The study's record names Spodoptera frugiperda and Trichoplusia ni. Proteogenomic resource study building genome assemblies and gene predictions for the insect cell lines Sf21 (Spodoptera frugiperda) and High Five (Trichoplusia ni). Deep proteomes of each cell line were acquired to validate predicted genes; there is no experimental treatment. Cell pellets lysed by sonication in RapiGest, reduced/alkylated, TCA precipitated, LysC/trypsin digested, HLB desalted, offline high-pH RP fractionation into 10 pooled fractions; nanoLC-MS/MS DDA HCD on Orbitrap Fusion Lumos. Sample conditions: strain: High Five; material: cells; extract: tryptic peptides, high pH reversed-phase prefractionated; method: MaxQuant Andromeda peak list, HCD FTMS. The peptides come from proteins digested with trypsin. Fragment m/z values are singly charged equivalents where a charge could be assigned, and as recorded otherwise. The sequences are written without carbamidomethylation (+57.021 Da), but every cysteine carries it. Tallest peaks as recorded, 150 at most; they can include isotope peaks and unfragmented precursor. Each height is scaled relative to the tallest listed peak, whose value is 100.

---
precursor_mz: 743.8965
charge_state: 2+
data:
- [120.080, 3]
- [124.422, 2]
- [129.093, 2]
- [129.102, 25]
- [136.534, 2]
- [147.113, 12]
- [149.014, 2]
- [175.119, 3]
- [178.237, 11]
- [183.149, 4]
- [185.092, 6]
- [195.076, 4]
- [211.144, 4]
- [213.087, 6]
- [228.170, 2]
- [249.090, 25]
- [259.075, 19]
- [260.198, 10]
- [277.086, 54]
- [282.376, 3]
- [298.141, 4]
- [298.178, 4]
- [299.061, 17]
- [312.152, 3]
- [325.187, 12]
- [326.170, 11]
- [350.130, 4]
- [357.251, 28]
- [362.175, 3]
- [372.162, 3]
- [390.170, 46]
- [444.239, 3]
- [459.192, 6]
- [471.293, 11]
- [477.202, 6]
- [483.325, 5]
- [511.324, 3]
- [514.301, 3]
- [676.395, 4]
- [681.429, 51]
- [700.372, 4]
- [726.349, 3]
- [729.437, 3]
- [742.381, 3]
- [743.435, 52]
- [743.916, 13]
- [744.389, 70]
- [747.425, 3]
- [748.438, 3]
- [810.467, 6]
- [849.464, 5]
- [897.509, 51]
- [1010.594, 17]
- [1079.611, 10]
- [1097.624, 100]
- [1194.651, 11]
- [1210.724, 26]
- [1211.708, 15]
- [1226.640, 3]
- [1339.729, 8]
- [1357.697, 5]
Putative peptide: M[+15.9949]EISLSEPLNPIK (confidence 99%)
Modifications: oxidation on M1 | Calculated mass: 1485.7749 Da | Intensity explained: 66% | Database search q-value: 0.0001
Peak labels: y10 1097.624 | b2 277.086 | y6 681.429 | y8 897.509 | b3 390.170 | y3 357.251 | y11 1210.724 | y1-H2O 129.102 | a2 249.090 | b2-H2O 259.075 | y9 1010.594 | internal-PLN 325.187 | y1 147.113 | b3-CH4SO 326.170 | y4 471.293 | y10-H2O 1079.611 | y2 260.198 | y12 1339.729 | y7 810.467 | b4-H2O 459.192 | b4 477.202 | b2-CH4SO 213.087 | internal-PL 211.144 | internal-PL-CO 183.149 | b3-H2O 372.162 | a3 362.175